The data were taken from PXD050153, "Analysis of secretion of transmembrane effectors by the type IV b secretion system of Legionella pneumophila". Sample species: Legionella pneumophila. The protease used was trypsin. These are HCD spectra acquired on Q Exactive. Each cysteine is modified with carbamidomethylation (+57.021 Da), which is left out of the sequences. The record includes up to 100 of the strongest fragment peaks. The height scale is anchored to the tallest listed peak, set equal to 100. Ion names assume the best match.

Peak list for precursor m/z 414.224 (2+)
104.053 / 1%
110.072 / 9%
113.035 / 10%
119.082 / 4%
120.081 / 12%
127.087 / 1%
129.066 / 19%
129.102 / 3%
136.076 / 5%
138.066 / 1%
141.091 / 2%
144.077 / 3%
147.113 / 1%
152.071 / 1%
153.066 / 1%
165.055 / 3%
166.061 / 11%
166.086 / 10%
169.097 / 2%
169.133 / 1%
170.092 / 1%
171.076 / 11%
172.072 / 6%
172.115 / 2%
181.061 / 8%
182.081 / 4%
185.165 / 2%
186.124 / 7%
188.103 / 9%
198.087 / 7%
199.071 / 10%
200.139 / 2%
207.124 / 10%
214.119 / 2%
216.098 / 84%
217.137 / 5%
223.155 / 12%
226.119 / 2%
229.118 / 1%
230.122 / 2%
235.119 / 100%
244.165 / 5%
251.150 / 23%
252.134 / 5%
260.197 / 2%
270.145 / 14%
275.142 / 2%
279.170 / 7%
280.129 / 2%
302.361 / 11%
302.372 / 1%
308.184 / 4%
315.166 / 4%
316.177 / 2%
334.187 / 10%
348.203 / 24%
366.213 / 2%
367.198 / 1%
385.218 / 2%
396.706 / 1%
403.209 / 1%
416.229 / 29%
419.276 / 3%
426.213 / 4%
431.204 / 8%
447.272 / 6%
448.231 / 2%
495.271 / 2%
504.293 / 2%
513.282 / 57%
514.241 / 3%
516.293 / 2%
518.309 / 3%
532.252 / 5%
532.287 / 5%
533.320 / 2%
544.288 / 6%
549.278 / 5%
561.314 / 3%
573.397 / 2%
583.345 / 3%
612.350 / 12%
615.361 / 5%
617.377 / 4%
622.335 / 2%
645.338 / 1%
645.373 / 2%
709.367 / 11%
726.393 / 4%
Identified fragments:
y(1) +F	166.086
y(2) +I	279.170
y(3) +H	416.229
y(4) +P	513.282
y(5) +V	612.350
y(6) +N	726.393
b(2) +TN	216.098
b(3) +V	315.166
b(5) +PH	549.278
b(5)++	275.142
y(4)-H2O	495.271
y(6)-NH3	709.367
b(2)-H2O	198.087
b(2)-NH3	199.071
b(5)-NH3	532.252
b(6)-NH3	645.338
a(2)	188.103
int. VPH	334.187
int. PHI	348.203
int. VPHI	447.272
int. NVPH	448.231
imm(H)	110.072
imm(F)	120.081
Top hit: TNVPHIF (prob. 99%)
Modified residues: none
Calculated monoisotopic mass: 826.4337 Da
Intensity explained: 46%
Bond coverage: 6 of 6
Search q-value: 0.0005
Species: Legionella pneumophila
Specificity: one end was not made by the enzyme
Order taken from the database: none